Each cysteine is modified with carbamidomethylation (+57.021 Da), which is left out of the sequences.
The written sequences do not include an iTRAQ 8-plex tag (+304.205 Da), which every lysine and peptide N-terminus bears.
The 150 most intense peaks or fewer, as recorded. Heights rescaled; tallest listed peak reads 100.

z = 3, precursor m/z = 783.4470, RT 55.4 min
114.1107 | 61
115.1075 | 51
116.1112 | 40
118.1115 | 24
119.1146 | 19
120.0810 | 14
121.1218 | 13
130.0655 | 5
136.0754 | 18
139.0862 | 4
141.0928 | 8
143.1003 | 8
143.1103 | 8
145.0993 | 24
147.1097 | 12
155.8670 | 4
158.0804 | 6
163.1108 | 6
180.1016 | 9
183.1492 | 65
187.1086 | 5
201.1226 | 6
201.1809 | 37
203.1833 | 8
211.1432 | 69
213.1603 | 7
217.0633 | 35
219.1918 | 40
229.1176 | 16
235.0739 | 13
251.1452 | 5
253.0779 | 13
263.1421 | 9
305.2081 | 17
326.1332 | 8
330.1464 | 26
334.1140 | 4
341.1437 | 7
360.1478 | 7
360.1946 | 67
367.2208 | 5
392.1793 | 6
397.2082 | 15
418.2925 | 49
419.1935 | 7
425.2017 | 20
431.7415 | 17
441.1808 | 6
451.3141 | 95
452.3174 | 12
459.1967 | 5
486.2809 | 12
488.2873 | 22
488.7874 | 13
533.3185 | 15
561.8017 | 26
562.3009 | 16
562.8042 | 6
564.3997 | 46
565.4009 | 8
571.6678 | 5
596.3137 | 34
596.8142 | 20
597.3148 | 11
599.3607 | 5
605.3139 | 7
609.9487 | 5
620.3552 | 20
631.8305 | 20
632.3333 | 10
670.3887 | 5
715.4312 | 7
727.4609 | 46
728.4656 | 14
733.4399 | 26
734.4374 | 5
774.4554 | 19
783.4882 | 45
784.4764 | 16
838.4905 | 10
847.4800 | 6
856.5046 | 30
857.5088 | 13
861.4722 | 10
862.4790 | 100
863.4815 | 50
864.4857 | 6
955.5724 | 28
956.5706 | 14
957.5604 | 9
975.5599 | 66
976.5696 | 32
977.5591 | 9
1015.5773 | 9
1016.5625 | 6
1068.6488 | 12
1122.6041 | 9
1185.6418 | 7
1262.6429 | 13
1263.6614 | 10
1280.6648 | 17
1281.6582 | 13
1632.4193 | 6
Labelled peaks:
  451.3141 y1 +K
  564.3997 y2 +I
  727.4609 y3 +Y
  856.5046 y4 +E
  955.5724 y5 +V
  1068.6488 y6 +I
  418.2925 b1 +I
  533.3185 b2 +D
  620.3552 b3 +S
  733.4399 b4 +L
  862.4790 b5 +E
  975.5599 b6 +I
  1122.6041 b7 +M(+15.99)
  1280.6648 b9 +SA
  838.4905 y4-H2O
  715.4312 b4-H2O
  957.5604 b6-H2O
  1262.6429 b9-H2O
  201.1226 int(SL)
  213.1603 int(IV)
  217.0633 int(M(+15.99)S-H2O)
  229.1176 int(VE)
  235.0739 int(M(+15.99)S)
  392.1793 int(VEY)
  419.1935 int(IM(+15.99)SA)
  136.0754 imm Y
  114.1107 reporter ion
  115.1075 reporter ion
  116.1112 reporter ion
  118.1115 reporter ion
  119.1146 reporter ion
  121.1218 reporter ion
  452.3174 y1 isotope
  565.4009 y2 isotope
  728.4656 y3 isotope
  734.4374 b4 isotope
  857.5088 y4 isotope
  863.4815 b5 isotope
  864.4857 b5 2nd isotope
  956.5706 y5 isotope
  976.5696 b6 isotope
  1281.6582 b9 isotope
Assignment: IDSLEIM(+15.99)SAIVEYIK
Estimated confidence: 99%
PTMs: oxidation on M7
Elemental formula: C92[13C]14H178N22[15N]2O32S
Cleavages seen: 13 of 14
Protein: Lectin D (C7M84_017068, A0A423SL56)
Location: 105-119
Taxon: Penaeus vannamei
Measured neutral mass: 2347.319 Da
Order taken from the database: S8-A9

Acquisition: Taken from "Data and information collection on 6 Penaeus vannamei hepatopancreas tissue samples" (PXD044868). Sample: Penaeus vannamei. Recorded for this sample: material: hepatopancreas; treatment: white spot syndrome virus infection; time: 12 h post infection. The protein sample was treated with trypsin for digestion. Spectra were acquired on Q Exactive HF.